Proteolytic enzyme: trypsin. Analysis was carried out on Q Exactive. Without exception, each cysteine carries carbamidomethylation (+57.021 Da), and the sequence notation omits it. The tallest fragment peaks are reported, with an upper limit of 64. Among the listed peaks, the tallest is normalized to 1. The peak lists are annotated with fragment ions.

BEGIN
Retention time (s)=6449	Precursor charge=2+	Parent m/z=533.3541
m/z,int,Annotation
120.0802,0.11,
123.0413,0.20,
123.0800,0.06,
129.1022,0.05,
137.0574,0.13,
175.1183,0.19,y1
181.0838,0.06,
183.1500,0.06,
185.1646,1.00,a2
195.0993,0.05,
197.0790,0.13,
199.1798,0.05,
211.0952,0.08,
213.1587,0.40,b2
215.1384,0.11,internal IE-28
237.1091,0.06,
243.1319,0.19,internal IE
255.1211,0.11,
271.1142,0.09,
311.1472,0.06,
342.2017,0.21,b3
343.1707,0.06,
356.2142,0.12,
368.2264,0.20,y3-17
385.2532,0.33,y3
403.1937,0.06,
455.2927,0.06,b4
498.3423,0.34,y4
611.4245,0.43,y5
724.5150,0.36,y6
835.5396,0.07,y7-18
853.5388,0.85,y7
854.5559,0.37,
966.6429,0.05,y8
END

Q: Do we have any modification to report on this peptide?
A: No, none.

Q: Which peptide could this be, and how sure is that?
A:
1. VIELLLPIR | confident